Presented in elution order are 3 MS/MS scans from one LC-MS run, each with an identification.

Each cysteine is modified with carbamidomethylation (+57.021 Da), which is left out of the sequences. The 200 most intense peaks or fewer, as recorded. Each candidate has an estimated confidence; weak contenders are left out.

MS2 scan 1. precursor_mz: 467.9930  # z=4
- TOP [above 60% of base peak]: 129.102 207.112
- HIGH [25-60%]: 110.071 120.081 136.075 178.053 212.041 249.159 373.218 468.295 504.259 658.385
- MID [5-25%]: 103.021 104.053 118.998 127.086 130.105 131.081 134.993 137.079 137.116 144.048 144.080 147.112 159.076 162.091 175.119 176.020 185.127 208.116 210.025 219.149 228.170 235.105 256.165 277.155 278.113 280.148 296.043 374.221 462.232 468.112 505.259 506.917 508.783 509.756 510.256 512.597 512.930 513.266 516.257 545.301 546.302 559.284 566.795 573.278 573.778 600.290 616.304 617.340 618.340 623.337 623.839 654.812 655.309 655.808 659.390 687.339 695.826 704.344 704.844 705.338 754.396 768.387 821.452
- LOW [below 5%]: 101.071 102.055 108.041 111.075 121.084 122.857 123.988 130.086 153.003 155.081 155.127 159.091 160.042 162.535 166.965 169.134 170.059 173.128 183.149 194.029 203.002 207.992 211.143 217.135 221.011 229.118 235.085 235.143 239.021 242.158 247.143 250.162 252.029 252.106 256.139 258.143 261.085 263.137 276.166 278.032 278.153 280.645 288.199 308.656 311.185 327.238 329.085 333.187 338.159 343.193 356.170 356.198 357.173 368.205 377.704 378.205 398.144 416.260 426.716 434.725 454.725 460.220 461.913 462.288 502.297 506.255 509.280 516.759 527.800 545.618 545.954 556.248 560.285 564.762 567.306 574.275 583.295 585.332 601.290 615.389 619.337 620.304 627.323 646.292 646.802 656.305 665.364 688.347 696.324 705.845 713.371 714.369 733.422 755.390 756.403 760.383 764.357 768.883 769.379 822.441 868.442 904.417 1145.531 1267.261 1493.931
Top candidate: SFVKVYNYNHLMPTR [secure]
Modified residues: none | Order not fixed by the main ion series: S1-F2
Fragment annotation: 175.119 (y(1)); 276.166 (y(2)); 373.218 (y(3)); 504.259 (y(4)); 617.340 (y(5)); 754.396 (y(6)); 377.704 (y(6)++); 868.442 (y(7)); 434.725 (y(7)++); 516.257 (y(8)++); 573.278 (y(9)++); 654.812 (y(10)++); 704.344 (y(11)++); 768.387 (y(12)++); 512.597 (y(12)+++); 545.618 (y(13)+++); 235.105 (b(2)); 564.762 (y(9)-NH3++); 646.292 (y(10)-NH3++); 695.826 (y(11)-NH3++); 207.112 (a(2)); 219.149 (int FV-CO); 228.170 (int VK); 235.143 (int VY-CO); 247.143 (int FV); 252.106 (int NH); 263.137 (int VY); 278.113 (int YN); 327.238 (int VKV); 104.053 (imm(M)); 110.071 (imm(H)); 120.081 (imm(F)); 136.075 (imm(Y)); 111.075 (imm(H) isotope); 121.084 (imm(F) isotope); 137.079 (imm(Y) isotope); 208.116 (a(2) isotope); 374.221 (y(3) isotope); 378.205 (y(6)++ isotope); 505.259 (y(4) isotope); 512.930 (y(12)+++ isotope); 513.266 (y(12)+++ 2nd isotope); 516.759 (y(8)++ isotope); 545.954 (y(13)+++ isotope); 573.778 (y(9)++ isotope); 574.275 (y(9)++ 2nd isotope); 618.340 (y(5) isotope); 655.309 (y(10)++ isotope); 655.808 (y(10)++ 2nd isotope); 656.305 (y(10)++ 3rd isotope); 696.324 (y(11)-NH3++ isotope); 704.844 (y(11)++ isotope); 768.883 (y(12)++ isotope); 769.379 (y(12)++ 2nd isotope)

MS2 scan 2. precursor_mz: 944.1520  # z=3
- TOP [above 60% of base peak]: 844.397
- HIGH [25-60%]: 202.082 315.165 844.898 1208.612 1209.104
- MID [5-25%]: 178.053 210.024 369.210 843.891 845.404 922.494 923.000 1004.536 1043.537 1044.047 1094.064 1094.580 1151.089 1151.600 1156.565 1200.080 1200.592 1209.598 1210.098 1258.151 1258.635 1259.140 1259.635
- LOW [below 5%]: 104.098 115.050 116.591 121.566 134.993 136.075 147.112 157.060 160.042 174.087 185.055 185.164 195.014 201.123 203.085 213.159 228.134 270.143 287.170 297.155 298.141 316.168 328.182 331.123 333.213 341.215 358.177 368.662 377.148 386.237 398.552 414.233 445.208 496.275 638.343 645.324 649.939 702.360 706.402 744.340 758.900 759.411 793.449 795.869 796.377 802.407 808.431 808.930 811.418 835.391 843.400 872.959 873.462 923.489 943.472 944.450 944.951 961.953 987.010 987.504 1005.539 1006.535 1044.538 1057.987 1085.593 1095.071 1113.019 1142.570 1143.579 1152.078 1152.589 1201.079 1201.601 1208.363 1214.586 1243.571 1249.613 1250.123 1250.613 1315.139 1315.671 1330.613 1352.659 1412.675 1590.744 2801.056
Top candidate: SNLVDNTNQVEVLQRDPNSPLYSVK via the M+1 peak [probable]
Modified residues: none | Order not fixed by the main ion series: S1-N2, N8-Q9, R15-D16, P17-N18, P20-L21, S23-V24
Fragment annotation: 147.112 (y(1)); 333.213 (y(3)); 496.275 (y(4)); 706.402 (y(6)); 793.449 (y(7)); 1004.536 (y(9)); 638.343 (y(11)++); 702.360 (y(12)++); 758.900 (y(13)++); 808.431 (y(14)++); 872.959 (y(15)++); 922.494 (y(16)++); 1043.537 (y(18)++); 1094.064 (y(19)++); 1151.089 (y(20)++); 1208.612 (y(21)++); 1258.151 (y(22)++); 202.082 (b(2)); 315.165 (b(3)); 414.233 (b(4)); 744.340 (b(7)); 1214.586 (b(11)); 1258.635 (y(11)-NH3); 1142.570 (y(20)-NH3++); 1200.080 (y(21)-NH3++); 1249.613 (y(22)-NH3++); 185.055 (b(2)-NH3); 297.155 (b(3)-H2O); 298.141 (b(3)-NH3); 174.087 (a(2)); 287.170 (a(3)); 386.237 (a(4)); 185.164 (int LV-CO); 213.159 (int LV); 228.134 (int NL); 331.123 (int DNT); 341.215 (int VLQ); 136.075 (imm(Y)); 203.085 (b(2) isotope); 316.168 (b(3) isotope); 808.930 (y(14)++ isotope); 873.462 (y(15)++ isotope); 923.000 (y(16)++ isotope); 1005.539 (y(9) isotope); 1006.535 (y(9) 2nd isotope); 1044.047 (y(18)++ isotope); 1151.600 (y(20)++ isotope); 1200.592 (y(21)-NH3++ isotope); 1209.104 (y(21)++ isotope); 1209.598 (y(21)++ 2nd isotope); 1210.098 (y(21)++ 3rd isotope); 1250.123 (y(22)-NH3++ isotope); 1259.635 (y(11)-NH3 isotope)

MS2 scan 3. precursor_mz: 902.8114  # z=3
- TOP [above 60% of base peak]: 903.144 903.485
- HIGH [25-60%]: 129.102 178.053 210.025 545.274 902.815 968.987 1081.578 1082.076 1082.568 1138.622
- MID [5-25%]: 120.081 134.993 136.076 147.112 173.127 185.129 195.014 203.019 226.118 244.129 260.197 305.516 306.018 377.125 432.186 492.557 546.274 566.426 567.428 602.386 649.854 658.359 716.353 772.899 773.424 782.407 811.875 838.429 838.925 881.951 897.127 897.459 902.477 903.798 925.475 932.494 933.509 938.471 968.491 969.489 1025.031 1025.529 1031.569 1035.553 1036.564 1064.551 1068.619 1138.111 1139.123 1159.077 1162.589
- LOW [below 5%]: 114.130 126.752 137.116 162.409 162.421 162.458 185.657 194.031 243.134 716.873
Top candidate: GMDKILLSSGRDASLMVTNDGATILK [probable]
Modified residues: none | Order not fixed by the main ion series: G1-K4, S8-S14, N19-D20, G21-I24
Fragment annotation: 147.112 (y(1)); 260.197 (y(2)); 602.386 (y(6)); 932.494 (y(9)); 1031.569 (y(10)); 1162.589 (y(11)); 968.491 (y(19)++); 1025.031 (y(20)++); 1081.578 (y(21)++); 1138.111 (y(22)++); 432.186 (b(4)); 545.274 (b(5)); 658.359 (b(6)); 716.353 (b(14)++); 772.899 (b(15)++); 838.429 (b(16)++); 938.471 (b(18)++); 129.102 (y(1)-H2O); 1159.077 (b(23)-NH3++); 897.127 (precursor-NH3+++); 546.274 (b(5) isotope); 838.925 (b(16)++ isotope); 897.459 (precursor-NH3+++ isotope); 968.987 (y(19)++ isotope); 969.489 (y(19)++ 2nd isotope); 1082.076 (y(21)++ isotope)

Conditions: The sample under study is from Homo sapiens. Conditions of this sample: material: UPS1 protein standard spike-in; dose: 100 fmol UPS1; method: Q Exactive shotgun LC-MS/MS. Enzyme: trypsin. Fragmented using HCD.